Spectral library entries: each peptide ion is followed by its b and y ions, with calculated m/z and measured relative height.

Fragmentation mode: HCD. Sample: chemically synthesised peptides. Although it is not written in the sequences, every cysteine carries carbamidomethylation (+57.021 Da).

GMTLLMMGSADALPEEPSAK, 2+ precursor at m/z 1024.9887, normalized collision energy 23
147.1128:2.0 y1
290.1169:3.0 b3
402.2347:33.0 y4
516.2850:10.0 b5
531.2773:6.0 y5
647.3255:14.0 b6
660.3199:2.0 y6
757.3727:100.0 y7
767.3498:1.0 y15++
778.3660:14.0 b7
823.8918:1.0 y16++
835.3875:6.0 b8
870.4567:14.0 y8
880.4339:1.0 y17++
922.4195:6.0 b9
941.4938:8.0 y9
993.4566:5.0 b10
1056.5208:17.0 y10
1108.4835:4.0 b11
1127.5579:12.0 y11
1179.5206:9.0 b12
1214.5900:11.0 y12
1271.6113:31.0 y13
1292.6047:24.0 b13
1402.6519:14.0 y14
1533.6924:8.0 y15
1646.7764:2.0 y16
1647.7427:3.0 b16

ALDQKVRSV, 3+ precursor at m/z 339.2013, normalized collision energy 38
118.0863:6.0 y1
185.1284:8.0 b2
205.1183:11.0 y2
294.6950:3.0 y5++
361.2194:69.0 y3
460.2878:100.0 y4
588.3828:76.0 y5
716.4413:23.0 y6
831.4683:18.0 y7

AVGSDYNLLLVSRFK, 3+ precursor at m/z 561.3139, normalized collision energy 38
147.1128:6.0 y1
171.1128:53.0 b2
228.1343:15.0 b3
294.1812:8.0 y2
318.6950:2.0 y5++
375.2371:3.0 y6++
430.1932:2.0 b5
431.7791:2.0 y7++
450.2823:9.0 y3
488.3211:2.0 y8++
537.3143:51.0 y4
545.3426:3.0 y9++
593.2566:4.0 b6
626.8743:5.0 y10++
636.3828:71.0 y5
684.3877:2.0 y11++
707.2995:2.0 b7
727.9037:2.0 y12++
749.4669:100.0 y6
756.4145:12.0 y13++
820.3835:1.0 b8
862.5509:75.0 y7
975.6349:26.0 y8
1089.6779:23.0 y9
1252.7412:3.0 y10
1367.7682:2.0 y11

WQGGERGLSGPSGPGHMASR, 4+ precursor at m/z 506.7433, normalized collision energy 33
175.1190:27.3 y1
262.1510:5.2 y2
301.1474:52.0 y5++
315.1452:13.0 b2
329.6581:6.5 y6++
332.8275:6.5 y10+++
333.1881:31.2 y3
378.1845:85.7 y7++
406.6952:64.9 y8++
450.2112:16.9 y9++
464.2286:87.0 y4
498.7376:44.2 y10++
527.2484:24.7 y11++
564.5951:23.4 b17+++
570.6094:100.0 y18+++
570.7643:15.6 y12++
601.2875:54.5 y5
613.2956:14.3 y19+++
658.3090:63.6 y6
755.3617:72.7 y7
812.3832:45.5 y8
855.4105:15.6 y18++
899.4152:48.0 y9

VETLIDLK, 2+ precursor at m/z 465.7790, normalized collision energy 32
147.1128:20.2 y1
229.1183:60.7 b2
260.1969:64.3 y2
330.1660:15.5 b3
375.2238:45.2 y3
443.2500:31.0 b4
488.3079:40.5 y4
601.3920:19.0 y5
702.4396:100.0 y6
831.4822:41.7 y7

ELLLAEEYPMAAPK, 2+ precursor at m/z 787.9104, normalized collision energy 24
147.1128:2.0 y1
243.1339:43.0 b2
244.1656:24.0 y2
315.2027:14.0 y3
356.2180:51.0 b3
386.2398:4.0 y4
469.3021:16.0 b4
540.3392:14.0 b5
553.7630:2.0 y10++
610.3050:7.0 y11++
614.3331:32.0 y6
666.8470:12.0 y12++
669.3818:7.0 b6
777.3964:32.0 y7
798.4244:8.0 b7
906.4390:31.0 y8
961.4877:7.0 b8
1035.4816:71.0 y9
1106.5187:100.0 y10
1219.6028:44.0 y11
1260.6180:14.0 b11
1331.6552:5.0 b12
1332.6868:10.0 y12

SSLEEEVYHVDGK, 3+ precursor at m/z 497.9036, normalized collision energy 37
147.1128:22.0 y1
175.0713:51.0 b2
204.1343:100.0 y2
278.1479:5.0 y5++
288.1554:3.0 b3
319.1612:53.0 y3
359.6796:12.0 y6++
409.2138:10.0 y7++
418.2296:59.0 y4
473.7351:4.0 y8++
538.2563:6.0 y9++
555.2885:100.0 y5
718.3519:85.0 y6
817.4203:42.0 y7
946.4629:38.0 y8
1075.5055:24.0 y9
1204.5481:14.0 y10

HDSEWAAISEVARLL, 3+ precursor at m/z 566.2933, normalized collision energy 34
132.1019:5.0 y1
245.1860:4.0 y2
253.0931:10.0 b2
286.2000:2.0 y5++
328.1272:5.0 b5++
340.1252:2.0 b3
363.6457:11.0 b6++
399.1643:8.0 b7++
401.2871:8.0 y3
455.7063:1.0 b8++
469.1678:12.0 b4
472.3242:35.0 y4
499.2223:2.0 b9++
571.3926:48.0 y5
655.2471:18.0 b5
700.4352:29.0 y6
726.2842:44.0 b6
726.8469:5.0 b13++
787.4672:100.0 y7
797.3213:68.0 b7
900.5513:15.0 y8
910.4053:5.0 b8
971.5884:5.0 y9
997.4374:1.0 b9
1126.4800:2.0 b10